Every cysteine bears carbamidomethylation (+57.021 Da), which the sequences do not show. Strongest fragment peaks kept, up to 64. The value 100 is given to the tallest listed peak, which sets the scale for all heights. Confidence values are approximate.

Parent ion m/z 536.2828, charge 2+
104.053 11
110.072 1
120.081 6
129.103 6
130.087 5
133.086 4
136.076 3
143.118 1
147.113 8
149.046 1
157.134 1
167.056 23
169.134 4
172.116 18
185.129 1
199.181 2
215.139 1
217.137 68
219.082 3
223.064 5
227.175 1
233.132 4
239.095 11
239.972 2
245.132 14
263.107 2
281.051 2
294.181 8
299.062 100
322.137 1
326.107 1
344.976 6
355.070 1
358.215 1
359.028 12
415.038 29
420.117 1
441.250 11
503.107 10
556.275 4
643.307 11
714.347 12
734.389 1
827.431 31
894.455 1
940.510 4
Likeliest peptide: MILASN(deam)FFK
Certainty: confident
Calculated monoisotopic mass: 1070.5471 Da
Precursor mass error: +3.7 ppm
Cleavages seen: 8 of 8
Taxon: Homo sapiens
Neutral mass: 1070.551 Da
Residues whose order the peaks leave open: none
Assignments:
104.053 11 M immonium
110.072 1 unknown
120.081 6 F immonium
129.103 6 y1-H2O
130.087 5 y1-NH3
133.086 4 unknown
136.076 3 unknown
143.118 1 unknown
147.113 8 y1
149.046 1 unknown
157.134 1 LA-CO internal
167.056 23 unknown
169.134 4 unknown
172.116 18 unknown
185.129 1 LA internal
199.181 2 IL-CO internal
215.139 1 unknown
217.137 68 a2
219.082 3 unknown
223.064 5 unknown
227.175 1 IL internal
233.132 4 unknown
239.095 11 unknown
239.972 2 unknown
245.132 14 b2
263.107 2 unknown
281.051 2 unknown
294.181 8 y2
299.062 100 unknown
322.137 1 unknown
326.107 1 unknown
344.976 6 unknown
355.070 1 unknown
358.215 1 b3
359.028 12 unknown
415.038 29 unknown
420.117 1 unknown
441.250 11 y3
503.107 10 unknown
556.275 4 y4
643.307 11 y5
714.347 12 y6
734.389 1 unknown
827.431 31 y7
894.455 1 unknown
940.510 4 y8

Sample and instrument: The sample was sourced from Homo sapiens. The sample: method: Q Exactive, LC-MS/MS. Enzymatic digestion was performed using trypsin. These are HCD spectra.